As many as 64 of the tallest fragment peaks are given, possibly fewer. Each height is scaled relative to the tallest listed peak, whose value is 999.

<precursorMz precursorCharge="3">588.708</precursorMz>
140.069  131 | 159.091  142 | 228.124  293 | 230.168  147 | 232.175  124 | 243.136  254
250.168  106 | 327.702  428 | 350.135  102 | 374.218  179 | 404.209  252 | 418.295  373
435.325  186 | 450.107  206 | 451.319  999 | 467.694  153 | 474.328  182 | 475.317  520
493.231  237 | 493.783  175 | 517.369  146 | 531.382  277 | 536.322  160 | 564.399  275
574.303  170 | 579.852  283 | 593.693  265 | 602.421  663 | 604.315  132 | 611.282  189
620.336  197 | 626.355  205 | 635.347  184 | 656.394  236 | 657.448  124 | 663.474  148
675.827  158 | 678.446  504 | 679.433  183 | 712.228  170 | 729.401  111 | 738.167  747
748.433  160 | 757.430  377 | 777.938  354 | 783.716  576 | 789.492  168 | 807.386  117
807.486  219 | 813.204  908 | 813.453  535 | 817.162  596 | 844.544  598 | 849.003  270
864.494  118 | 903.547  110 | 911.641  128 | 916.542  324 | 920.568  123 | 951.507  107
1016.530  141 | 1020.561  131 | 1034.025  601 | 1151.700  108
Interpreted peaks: b1 (418.295) | y1 (451.319) | b2 (531.382) | y2 (564.399) | b3 (602.421) | y3 (678.446) | y4 (807.486) | b5 (844.544) | y5-NH3 (903.547) | y5 (920.568)
Peptide: (tmtpro)-ILAIELENLK(tmtpro) - 99%
Chemical formula: C69[13C]14H144N14[15N]4O22
Theoretical neutral mass: 1763.1054 Da
Matched intensity: 24%
Bond coverage: 8 of 9
Taxon: Homo sapiens
Observed mass: 1763.102 Da
Residues whose order the peaks leave open: I4-E5

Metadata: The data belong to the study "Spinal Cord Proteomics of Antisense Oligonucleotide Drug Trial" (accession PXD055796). This one is from Homo sapiens. Sample conditions: run type: fraction series; material: spinal cord tissue; extract: high-pH reversed-phase peptide fraction; fraction: 23. Digestion of the proteins employed trypsin. Spectra were acquired by HCD fragmentation; the instrument was Orbitrap Astral.